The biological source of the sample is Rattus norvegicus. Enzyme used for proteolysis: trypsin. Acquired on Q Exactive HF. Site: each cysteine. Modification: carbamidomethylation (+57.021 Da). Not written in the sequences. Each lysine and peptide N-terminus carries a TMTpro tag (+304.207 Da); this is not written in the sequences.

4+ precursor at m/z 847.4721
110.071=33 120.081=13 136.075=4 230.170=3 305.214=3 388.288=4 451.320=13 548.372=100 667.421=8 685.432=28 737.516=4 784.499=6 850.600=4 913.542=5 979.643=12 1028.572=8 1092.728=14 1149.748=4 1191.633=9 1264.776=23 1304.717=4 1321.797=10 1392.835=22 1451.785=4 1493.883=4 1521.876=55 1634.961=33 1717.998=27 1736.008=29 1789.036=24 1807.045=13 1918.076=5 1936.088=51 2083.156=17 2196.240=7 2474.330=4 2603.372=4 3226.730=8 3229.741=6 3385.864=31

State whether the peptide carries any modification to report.
No, none to report.

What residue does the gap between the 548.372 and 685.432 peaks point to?
Subtraction gives 137.060, which matches the residue mass of histidine (H) (137.059).

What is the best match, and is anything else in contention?
* KIEIGDGAELTAEFLYDEVHPK (99%)

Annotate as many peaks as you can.
548.37 -> y2, 1521.88 -> b9, 1936.09 -> b13, 110.07 -> H immonium, 1634.96 -> b10, 1736.01 -> b11, 685.43 -> y3, 1718.00 -> b11-H2O, 1789.04 -> b12-H2O, 1264.78 -> b6, 1392.84 -> b8, 2083.16 -> b14, 1092.73 -> b4, 120.08 -> F immonium, 1807.05 -> b12, 451.32 -> y1, 979.64 -> b3, 1321.80 -> b7, 1191.63 -> y7, 1028.57 -> y6, 667.42 -> y3-H2O, 2196.24 -> b15, 784.50 -> y4, 1918.08 -> b13-H2O, 913.54 -> y5, 1304.72 -> y8, 737.52 -> b1, 136.08 -> Y immonium, 1451.79 -> y9, 1149.75 -> b5, 2474.33 -> b17, 1493.88 -> a9, 850.60 -> b2, 2603.37 -> b18, 305.21 -> cleaved tag